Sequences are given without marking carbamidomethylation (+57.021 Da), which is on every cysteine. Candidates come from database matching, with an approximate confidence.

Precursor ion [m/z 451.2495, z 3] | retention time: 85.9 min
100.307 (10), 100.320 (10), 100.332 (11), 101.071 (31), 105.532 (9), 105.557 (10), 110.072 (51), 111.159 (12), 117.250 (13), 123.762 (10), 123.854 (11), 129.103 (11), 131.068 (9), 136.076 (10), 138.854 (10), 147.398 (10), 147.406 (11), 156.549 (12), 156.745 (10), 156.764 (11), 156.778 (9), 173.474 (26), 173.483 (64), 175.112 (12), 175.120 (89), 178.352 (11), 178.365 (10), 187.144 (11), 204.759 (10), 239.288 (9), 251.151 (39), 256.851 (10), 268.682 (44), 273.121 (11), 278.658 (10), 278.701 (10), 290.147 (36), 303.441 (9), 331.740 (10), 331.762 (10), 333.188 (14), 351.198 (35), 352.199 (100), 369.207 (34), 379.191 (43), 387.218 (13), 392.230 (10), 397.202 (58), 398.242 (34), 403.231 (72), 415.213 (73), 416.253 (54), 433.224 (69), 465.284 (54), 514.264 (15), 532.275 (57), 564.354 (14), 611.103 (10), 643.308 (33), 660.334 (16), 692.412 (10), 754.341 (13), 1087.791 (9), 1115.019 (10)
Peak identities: 101.07 = immonium Q; 110.07 = immonium H; 175.12 = y1; 187.14 = a2; 273.12 = y2-NH3; 290.15 = y2; 352.20 = b3; 403.23 = y3; 465.28 = b4; 514.26 = y4-H2O; 532.28 = y4; 564.35 = b5; 643.31 = y5-NH3; 660.33 = y5; 692.41 = b6
Call: TLHLVQQELDR 99%
Mods: none | Theoretical neutral mass: 1350.7256 Da | Precursor error: +0.8 ppm | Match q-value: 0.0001 | Protein: 2,3-bisphosphoglycerate-dependent phosphoglycerate mutase (gpmA, Q727C0) | Protein positions: 64-74 | Precursor neutral mass: 1350.727 Da

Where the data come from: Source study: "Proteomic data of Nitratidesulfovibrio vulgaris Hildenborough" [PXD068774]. This one is from Nitratidesulfovibrio vulgaris str. Hildenborough. Sample conditions: strain: Hildenborough DSM 644; material: whole cell pellet; treatment: no sulfamethoxazole; dose: 0 µM; medium: hydrogen, acetate, sulfate; time: day 31, late stationary phase; extract: tryptic digest of crude extract. Proteolytic enzyme: trypsin. The peptide ions were fragmented by HCD; the mass spectrometer was Orbitrap Fusion.